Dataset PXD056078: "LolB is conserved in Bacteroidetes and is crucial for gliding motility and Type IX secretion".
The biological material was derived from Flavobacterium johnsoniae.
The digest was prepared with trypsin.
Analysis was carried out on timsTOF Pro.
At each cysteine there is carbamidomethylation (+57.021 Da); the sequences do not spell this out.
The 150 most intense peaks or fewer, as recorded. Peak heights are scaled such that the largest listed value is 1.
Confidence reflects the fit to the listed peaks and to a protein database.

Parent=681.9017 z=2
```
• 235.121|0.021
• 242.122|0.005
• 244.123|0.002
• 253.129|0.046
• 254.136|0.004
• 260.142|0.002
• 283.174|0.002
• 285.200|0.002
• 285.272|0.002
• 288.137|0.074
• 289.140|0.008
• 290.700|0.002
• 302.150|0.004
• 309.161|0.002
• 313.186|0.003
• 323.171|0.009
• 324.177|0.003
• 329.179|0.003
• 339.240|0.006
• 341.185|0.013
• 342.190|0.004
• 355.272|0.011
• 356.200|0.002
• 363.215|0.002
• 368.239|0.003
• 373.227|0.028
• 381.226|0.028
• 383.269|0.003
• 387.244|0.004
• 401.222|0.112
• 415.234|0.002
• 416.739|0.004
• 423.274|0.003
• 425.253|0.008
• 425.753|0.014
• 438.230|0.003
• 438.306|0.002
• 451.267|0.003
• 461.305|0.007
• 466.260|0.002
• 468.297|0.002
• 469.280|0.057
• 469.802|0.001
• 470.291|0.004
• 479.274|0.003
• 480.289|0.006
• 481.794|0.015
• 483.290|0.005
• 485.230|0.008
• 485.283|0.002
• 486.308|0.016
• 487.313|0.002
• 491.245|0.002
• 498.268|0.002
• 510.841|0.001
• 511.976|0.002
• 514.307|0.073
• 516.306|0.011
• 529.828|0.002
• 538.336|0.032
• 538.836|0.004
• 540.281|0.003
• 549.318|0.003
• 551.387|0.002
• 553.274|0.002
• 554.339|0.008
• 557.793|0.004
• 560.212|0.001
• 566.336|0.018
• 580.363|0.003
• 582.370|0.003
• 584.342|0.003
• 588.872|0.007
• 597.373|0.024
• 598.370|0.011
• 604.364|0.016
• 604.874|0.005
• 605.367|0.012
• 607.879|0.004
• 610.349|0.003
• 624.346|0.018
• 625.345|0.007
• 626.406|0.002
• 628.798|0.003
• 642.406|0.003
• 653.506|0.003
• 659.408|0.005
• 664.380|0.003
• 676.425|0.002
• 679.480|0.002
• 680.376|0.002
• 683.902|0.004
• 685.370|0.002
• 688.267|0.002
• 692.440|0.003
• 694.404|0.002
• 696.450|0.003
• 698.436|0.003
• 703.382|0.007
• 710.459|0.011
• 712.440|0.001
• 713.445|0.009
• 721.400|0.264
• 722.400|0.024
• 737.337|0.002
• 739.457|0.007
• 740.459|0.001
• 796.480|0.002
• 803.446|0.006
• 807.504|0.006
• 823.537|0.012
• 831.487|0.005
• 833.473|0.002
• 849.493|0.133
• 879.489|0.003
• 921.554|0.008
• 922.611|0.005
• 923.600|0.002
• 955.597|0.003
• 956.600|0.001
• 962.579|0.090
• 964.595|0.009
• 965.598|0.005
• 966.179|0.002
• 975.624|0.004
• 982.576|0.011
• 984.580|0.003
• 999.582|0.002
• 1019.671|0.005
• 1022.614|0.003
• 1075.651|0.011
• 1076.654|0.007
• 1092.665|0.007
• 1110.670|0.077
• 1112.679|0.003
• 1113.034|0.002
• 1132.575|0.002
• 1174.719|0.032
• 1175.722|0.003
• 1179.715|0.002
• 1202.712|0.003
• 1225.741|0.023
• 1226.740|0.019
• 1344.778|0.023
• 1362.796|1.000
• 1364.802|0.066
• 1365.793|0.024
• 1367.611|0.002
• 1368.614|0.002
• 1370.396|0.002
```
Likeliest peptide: GMVIIKPGSVKPH (0.99)
Mods: none; Chemical formula: C62H107N17O15S; Theoretical neutral mass: 1361.7853 Da; Backbone bonds with an ion: 11 of 12; Taxon: Flavobacterium johnsoniae; Observed mass: 1361.789 Da
Matched peaks: y2-H2O 235.121, y2 253.129, a3 260.142, internal-KPG 283.174, b3 288.137, b3 13C 289.140, b6-NH3 2+ 313.186, internal-IKP 339.240, internal-PGSV 341.185, internal-PGSV 13C 342.190, internal-IIK 355.272, y3-H2O 363.215, a4 373.227, y3 381.226, b4 401.222, y8-NH3 2+ 416.739, y8 2+ 425.253, internal-PGSVK 469.280, y4 480.289, y9 2+ 481.794, a5 486.308, a5 13C 487.313, b5 514.307, y10-NH3 2+ 529.828, y10 2+ 538.336, y10 2+ 13C 538.836, y5-H2O 549.318, b12 2+ 604.364, y6 624.346, y6 13C 625.345, b6 642.406, y7-H2O 703.382, y7 721.400, y7 13C 722.400, b7 739.457, b7 13C 740.459, b8 796.480, y8-H2O 831.487, y8 849.493, y9 962.579, b10 982.576, y10 1075.651, y10 13C 1076.654, b11-H2O 1092.665, b11 1110.670, y11 1174.719, y11 13C 1175.722, precursor 1362.796